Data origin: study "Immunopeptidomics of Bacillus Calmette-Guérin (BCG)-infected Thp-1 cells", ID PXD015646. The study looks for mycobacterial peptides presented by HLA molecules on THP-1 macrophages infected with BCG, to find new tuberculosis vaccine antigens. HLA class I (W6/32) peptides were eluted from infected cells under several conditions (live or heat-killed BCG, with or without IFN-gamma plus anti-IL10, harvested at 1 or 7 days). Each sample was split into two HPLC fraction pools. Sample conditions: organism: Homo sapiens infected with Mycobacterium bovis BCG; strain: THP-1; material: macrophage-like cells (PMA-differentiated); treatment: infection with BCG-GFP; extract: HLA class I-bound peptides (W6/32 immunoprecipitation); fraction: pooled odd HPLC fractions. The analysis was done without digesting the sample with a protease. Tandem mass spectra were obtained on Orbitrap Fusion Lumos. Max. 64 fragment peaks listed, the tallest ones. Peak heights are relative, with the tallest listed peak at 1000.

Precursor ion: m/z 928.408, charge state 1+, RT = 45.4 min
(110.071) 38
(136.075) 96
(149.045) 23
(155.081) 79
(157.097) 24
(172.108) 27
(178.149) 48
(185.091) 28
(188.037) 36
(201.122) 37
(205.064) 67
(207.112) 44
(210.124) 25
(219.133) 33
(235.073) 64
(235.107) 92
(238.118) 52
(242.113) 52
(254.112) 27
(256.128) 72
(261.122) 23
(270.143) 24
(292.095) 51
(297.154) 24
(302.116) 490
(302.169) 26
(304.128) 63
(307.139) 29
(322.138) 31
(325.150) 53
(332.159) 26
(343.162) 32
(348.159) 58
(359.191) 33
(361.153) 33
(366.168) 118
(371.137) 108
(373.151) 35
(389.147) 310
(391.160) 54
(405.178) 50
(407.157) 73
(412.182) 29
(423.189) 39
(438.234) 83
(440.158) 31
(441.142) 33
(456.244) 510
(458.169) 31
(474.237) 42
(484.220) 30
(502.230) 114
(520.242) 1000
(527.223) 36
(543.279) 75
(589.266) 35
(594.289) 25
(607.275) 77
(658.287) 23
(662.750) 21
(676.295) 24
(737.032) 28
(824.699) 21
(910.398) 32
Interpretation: YASSPGM(+15.99)SL
Assignment confidence: 99%
Next best: -
Explained intensity: 70%
Bonds covered: 6 of 8
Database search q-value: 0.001
Peaks accounted for: y2 (219.133), y3 (366.168), y4 (423.189), y5 (520.242), y6 (607.275), b2 (235.107), b3 (322.138), y2-H2O (201.122), y3-CH4SO (302.169), y3-H2O (348.159), y4-CH4SO (359.191), y4-H2O (405.178), y5-CH4SO (456.244), y5-H2O (502.230), y6-CH4SO (543.279), y6-H2O (589.266), y7-H2O (676.295), b4-H2O (391.160), a2 (207.112), p-H2O (910.398), int SPG (242.113), int GM(+15.99)S (292.095), int PGM(+15.99) (302.116), int ASSP (343.162), int SPGM(+15.99) (389.147), immonium Y (136.075)